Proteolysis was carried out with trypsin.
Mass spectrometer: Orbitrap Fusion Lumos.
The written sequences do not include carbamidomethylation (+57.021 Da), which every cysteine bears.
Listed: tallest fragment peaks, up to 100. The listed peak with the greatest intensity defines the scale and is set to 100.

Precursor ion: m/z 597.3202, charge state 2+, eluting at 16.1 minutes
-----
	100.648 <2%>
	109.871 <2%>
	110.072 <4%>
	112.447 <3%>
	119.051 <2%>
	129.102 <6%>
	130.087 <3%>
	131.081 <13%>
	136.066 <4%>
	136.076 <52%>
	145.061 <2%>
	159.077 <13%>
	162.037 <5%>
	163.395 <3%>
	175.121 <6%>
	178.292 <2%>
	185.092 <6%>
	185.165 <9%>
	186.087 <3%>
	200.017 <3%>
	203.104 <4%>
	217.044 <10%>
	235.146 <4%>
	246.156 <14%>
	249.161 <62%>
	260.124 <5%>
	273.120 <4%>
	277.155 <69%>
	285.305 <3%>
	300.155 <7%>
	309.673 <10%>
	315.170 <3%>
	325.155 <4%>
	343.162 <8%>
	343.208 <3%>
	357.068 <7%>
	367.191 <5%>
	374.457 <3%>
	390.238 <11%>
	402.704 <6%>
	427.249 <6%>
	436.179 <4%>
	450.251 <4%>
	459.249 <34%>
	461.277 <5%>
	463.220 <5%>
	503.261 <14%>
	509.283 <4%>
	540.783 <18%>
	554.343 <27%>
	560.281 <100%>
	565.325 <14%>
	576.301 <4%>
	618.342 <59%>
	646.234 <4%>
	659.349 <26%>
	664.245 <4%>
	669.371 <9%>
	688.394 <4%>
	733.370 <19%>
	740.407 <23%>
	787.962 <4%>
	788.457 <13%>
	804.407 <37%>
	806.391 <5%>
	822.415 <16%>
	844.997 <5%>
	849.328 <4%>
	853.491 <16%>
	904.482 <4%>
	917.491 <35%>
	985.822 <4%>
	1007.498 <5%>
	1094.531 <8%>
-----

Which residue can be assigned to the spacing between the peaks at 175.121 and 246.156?
Gap: 71.035 | Match: alanine (A) | Residue mass: 71.037

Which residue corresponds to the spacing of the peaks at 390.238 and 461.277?
gap=71.039; residue=alanine (A); residue mass=71.037

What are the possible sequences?
LYLADPM(ox)KAR (firm, 99%)

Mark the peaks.
175.121	y1
246.156	y2
618.342	y5
309.673	y5^2+
733.370	y6
367.191	y6^2+
804.407	y7
402.704	y7^2+
917.491	y8
459.249	y8^2+
540.783	y9^2+
277.155	b2
390.238	b3
461.277	b4
576.301	b5
554.343	y5-CH4SO
669.371	y6-CH4SO
740.407	y7-CH4SO
853.491	y8-CH4SO
427.249	y8-CH4SO^2+
249.161	a2
565.325	precursor-CH4SO^2+
300.155	LAD internal
463.220	YLAD internal
136.076	Imm-Y

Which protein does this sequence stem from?
Signal recognition particle 9 kDa protein (SRP9, P49458), residues 17 to 26.

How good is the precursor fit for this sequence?
Calculation gives m/z 597.3210, hence an error of -1.3 ppm.